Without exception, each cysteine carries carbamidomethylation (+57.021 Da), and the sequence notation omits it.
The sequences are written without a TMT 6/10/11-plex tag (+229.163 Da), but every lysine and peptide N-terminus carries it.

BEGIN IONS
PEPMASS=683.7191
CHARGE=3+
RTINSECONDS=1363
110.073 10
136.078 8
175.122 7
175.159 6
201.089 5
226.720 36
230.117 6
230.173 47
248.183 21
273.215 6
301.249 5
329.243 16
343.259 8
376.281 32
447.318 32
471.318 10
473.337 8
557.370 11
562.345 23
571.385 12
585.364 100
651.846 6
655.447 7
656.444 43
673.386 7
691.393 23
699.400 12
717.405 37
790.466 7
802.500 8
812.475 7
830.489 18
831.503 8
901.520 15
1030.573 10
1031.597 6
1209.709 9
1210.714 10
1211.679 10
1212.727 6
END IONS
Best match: ALESSIAETQVEN(deam)AK
Confidence: confident
Formula: C82[13C]8H151N19[15N]2O32; Precursor mass error: +15.2 ppm; Share of listed intensity explained: 45%; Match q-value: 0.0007; Precursor neutral mass: 2048.135 Da
Peak labels: {"y(1)": 376.28, "y(2)": 447.32, "y(3)": 562.35, "y(4)": 691.39, "y(5)": 790.47, "b(5)": 717.41, "b(6)": 830.49, "b(7)": 901.52, "b(8)": 1030.57, "y(4)-H2O": 673.39, "b(5)-H2O": 699.40, "b(6)-H2O": 812.48, "a(1)": 273.22, "a(6)": 802.50, "cleaved tag": 230.17, "b(6) 13C": 831.50}

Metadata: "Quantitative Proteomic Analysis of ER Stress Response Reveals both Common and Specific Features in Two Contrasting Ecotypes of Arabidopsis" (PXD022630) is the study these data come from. Sample organism: Arabidopsis thaliana. Conditions of this sample: material: whole seedlings. Digestion protease: trypsin. Tandem mass spectra were obtained on Q Exactive by means of HCD fragmentation.